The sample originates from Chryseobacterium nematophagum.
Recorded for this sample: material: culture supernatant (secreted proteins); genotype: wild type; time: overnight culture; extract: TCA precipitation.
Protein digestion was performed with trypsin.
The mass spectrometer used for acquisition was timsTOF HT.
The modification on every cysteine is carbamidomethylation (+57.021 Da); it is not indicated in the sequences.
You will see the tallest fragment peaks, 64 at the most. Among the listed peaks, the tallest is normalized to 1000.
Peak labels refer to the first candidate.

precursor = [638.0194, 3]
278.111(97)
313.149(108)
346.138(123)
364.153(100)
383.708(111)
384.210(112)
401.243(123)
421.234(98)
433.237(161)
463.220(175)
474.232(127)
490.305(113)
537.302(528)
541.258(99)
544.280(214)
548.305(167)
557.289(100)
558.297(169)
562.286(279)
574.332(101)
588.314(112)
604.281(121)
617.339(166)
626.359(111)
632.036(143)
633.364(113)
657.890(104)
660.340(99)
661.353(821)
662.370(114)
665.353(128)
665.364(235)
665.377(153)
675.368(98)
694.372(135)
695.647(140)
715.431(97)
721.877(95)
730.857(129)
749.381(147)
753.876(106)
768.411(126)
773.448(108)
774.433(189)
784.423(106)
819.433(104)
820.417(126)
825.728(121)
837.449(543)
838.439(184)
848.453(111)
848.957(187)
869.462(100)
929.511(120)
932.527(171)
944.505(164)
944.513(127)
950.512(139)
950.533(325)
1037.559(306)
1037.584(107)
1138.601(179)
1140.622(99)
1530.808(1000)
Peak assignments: [(537.302, "y4"), (665.364, "y5"), (383.708, "y6^2"), (837.449, "y7"), (950.533, "y8"), (1037.559, "y9"), (1138.601, "y10"), (626.359, "y11^2"), (433.237, "b4"), (562.286, "b5"), (661.353, "b6"), (774.433, "b7"), (749.381, "y6-17"), (819.433, "y7-18"), (820.417, "y7-17"), (932.527, "y8-18"), (617.339, "y11-18^2"), (848.453, "y15-18^2"), (848.957, "y15-17^2"), (544.280, "b5-18"), (944.505, "b9-18"), (278.111, "internal YN"), (346.138, "internal FSE-18"), (364.153, "internal FSE"), (463.220, "internal VFSE")]
Best candidate: VVFSEVLTSLATQYNLK
Est. probability: 0.99
Modifications: none
Formula: C88H142N20O27
Theoretical neutral mass: 1911.0353 Da
Protein: DegT/DnrJ/EryC1/StrS family aminotransferase (D1632_03530, A0A3M7LEC1)
Precursor neutral mass: 1911.036 Da